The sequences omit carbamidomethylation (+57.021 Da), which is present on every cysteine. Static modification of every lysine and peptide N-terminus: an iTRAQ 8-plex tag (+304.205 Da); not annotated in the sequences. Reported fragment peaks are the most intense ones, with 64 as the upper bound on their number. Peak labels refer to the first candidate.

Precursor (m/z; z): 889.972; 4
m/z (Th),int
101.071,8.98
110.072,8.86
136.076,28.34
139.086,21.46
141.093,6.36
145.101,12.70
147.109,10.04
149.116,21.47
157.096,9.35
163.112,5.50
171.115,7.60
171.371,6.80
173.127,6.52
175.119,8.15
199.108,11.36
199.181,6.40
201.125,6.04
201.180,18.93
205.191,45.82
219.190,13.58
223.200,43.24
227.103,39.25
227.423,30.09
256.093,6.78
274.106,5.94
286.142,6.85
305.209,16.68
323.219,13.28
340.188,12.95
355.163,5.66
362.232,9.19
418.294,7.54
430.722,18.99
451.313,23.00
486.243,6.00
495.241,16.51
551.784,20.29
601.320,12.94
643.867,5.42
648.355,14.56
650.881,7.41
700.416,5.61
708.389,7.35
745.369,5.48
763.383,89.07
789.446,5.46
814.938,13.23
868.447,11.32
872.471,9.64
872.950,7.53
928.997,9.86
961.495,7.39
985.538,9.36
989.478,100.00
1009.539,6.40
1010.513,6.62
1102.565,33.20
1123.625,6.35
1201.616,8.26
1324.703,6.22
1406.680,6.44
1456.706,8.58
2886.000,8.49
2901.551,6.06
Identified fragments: 451.313 [y(1) +K], 868.447 [y(4) +CQE], 650.881 [y(5)++ +K], 708.389 [y(6)++ +D], 814.938 [y(8)++ +VN], 872.471 [y(9)++ +D], 928.997 [y(10)++ +I], 985.538 [y(11)++ +L], 362.232 [b(1) +G], 648.355 [b(4) +TGQ], 763.383 [b(5) +D], 989.478 [b(7) +PE], 1102.565 [b(8) +L], 1201.616 [b(9) +V], 745.369 [b(5)-H2O], 1456.706 [b(12)-H2O], 101.071 [Imm-Q], 305.209 [tag ion]
Best hit: GTGQDPELVADSILIDVNDKCQEK
ID confidence: secure
Elemental formula: C131[13C]21H254N39[15N]3O52S | Theoretical neutral mass: 3555.8859 Da | Share of listed intensity explained: 40% | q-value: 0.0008 | Taxon: Capra hircus | Order not fixed by the main ion series: T2-Q4, P6-E7, A10-I13, V17-N18, C21-E23

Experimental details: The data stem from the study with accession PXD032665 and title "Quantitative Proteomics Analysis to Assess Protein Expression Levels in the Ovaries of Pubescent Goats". The sample analysed here came from Capra hircus. Conditions of this sample: strain: Anhui white goat; material: ovary; itraq mix: prepubertal and pubertal ovaries. Proteolysis: trypsin. Tandem mass spectra were obtained on Q Exactive HF.